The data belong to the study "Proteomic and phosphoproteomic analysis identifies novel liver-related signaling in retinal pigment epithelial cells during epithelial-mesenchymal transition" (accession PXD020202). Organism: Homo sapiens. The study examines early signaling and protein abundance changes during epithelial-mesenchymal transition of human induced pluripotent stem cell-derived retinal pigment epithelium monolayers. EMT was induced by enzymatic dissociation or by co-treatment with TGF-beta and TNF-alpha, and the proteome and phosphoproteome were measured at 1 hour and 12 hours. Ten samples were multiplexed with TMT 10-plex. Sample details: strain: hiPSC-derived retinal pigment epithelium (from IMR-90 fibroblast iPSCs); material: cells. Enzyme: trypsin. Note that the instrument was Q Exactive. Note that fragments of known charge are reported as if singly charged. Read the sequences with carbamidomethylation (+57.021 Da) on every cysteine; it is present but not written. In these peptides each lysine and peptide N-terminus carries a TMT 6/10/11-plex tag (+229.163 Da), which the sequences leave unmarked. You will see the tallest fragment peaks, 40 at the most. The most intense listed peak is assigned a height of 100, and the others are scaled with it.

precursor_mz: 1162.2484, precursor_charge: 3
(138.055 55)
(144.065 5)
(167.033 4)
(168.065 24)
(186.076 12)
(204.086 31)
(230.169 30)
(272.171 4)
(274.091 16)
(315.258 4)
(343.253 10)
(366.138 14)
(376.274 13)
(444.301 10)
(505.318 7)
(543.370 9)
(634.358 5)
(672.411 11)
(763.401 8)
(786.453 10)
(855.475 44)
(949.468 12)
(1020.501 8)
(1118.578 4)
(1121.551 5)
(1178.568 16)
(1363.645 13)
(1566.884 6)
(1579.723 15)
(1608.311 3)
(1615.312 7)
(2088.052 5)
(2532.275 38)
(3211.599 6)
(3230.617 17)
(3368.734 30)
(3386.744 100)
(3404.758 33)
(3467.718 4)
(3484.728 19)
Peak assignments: cleaved tag (230.17) | a1+ (315.26) | b1+ (343.25) | y1+ (376.27) | b2+ (444.30) | y2+ (505.32) | b3+ (543.37) | y3+ (634.36) | b4+ (672.41) | y4+ (763.40) | b5+ (786.45) | b6-H3PO4+ (855.48) | y6+ (949.47) | y7+ (1020.50) | y8+ (1121.55) | y9+ (1178.57) | y11+ (1363.65) | b10-H3PO4+ (1566.88) | y13+ (1579.72) | y20+ (2532.28) | prec+ (3484.73)
Plausible peptides:
1. LTVENS[+79.9663]PKQEAGISEGQGTAGEEEEK (confidence 99%)
PTMs: phosphorylation on S6
Mass error: +0.2 ppm
Intensity explained: 44%
Bonds covered: 16 of 25
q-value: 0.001
Protein's organism: Homo sapiens
Observed mass: 3483.723 Da